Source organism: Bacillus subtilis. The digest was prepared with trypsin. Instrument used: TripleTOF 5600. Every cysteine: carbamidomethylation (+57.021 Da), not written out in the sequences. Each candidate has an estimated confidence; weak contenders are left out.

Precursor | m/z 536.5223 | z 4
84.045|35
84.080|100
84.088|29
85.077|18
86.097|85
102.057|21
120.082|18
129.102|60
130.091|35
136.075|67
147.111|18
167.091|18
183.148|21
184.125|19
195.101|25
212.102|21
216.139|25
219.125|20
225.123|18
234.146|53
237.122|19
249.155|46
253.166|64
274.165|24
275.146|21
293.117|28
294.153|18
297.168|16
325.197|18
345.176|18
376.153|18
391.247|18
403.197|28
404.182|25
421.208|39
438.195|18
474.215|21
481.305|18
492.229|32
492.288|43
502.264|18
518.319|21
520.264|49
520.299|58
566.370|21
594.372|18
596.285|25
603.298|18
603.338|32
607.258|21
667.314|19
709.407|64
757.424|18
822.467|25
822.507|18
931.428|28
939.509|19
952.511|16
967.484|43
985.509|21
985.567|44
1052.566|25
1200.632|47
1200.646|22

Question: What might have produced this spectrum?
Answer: KYEVM[Oxidation]YIIRPNIDEESK, probability 99%

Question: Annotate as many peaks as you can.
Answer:
| m/z | ion |
|---|---|
| 147.111 | y1 |
| 234.146 | y2 |
| 492.229 | y4 |
| 607.258 | y5 |
| 931.428 | y8 |
| 1200.632 | y10 |
| 421.208 | b3 |
| 667.314 | b5 |
| 129.102 | y1-H2O |
| 345.176 | y3-H2O |
| 474.215 | y4-H2O |
| 403.197 | b3-H2O |
| 404.182 | b3-NH3 |
| 502.264 | b4-H2O |
| 520.264 | b8-NH3++ |
| 376.153 | internal-EVM[Oxidation] |
| 84.045 | imm(E-H2O) |
| 84.080 | imm(K-NH3) |
| 86.097 | imm(L/I) |
| 136.075 | imm(Y) |

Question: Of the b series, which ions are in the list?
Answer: b3 and b5.